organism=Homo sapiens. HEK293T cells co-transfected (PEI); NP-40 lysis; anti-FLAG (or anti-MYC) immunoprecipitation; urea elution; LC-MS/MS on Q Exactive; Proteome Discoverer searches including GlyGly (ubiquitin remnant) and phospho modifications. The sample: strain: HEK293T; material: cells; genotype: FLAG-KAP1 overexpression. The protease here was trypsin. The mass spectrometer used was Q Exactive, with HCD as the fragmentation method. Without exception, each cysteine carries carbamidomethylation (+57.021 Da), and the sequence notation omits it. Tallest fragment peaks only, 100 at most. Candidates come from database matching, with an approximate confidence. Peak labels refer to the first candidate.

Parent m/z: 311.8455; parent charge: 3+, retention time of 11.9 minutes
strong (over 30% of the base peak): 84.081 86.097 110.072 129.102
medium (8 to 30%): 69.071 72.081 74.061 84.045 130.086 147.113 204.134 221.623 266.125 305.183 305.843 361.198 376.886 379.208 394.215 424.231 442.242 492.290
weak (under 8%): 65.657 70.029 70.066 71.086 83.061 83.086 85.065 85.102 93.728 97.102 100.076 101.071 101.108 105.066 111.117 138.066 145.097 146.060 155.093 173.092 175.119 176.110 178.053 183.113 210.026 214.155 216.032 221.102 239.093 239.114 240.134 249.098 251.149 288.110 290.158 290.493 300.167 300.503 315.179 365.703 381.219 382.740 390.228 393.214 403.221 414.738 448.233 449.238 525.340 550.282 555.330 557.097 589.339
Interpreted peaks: 147.113 y1 | 74.061 y1²⁺ | 204.134 y2 | 305.183 y3 | 442.242 y4 | 221.623 y4²⁺ | 555.330 y5 | 266.125 b2 | 379.208 b3 | 492.290 b4 | 315.179 b5²⁺ | 365.703 b6²⁺ | 394.215 b7²⁺ | 129.102 y1-H2O | 130.086 y1-NH3 | 424.231 y4-H2O | 390.228 y7-NH3²⁺ | 249.098 b2-NH3 | 361.198 b3-H2O | 305.843 p-H2O³⁺ | 221.102 HT-H2O internal | 239.114 HT internal | 251.149 IH internal | 84.045 imm. Q-NH3 | 84.081 imm. K-NH3 | 86.097 imm. L/I | 101.071 imm. Q | 101.108 imm. K | 110.072 imm. H
Rank 1: HQIIHTGK
Confidence: very high
Other candidates: none
Modified residues: none; Elemental formula: C41H68N14O11; Theoretical neutral mass: 932.5192 Da; Error: -4.8 ppm; Intensity explained: 76%; Cleavages seen: 6 of 7; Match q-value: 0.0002; Precursor neutral mass: 932.515 Da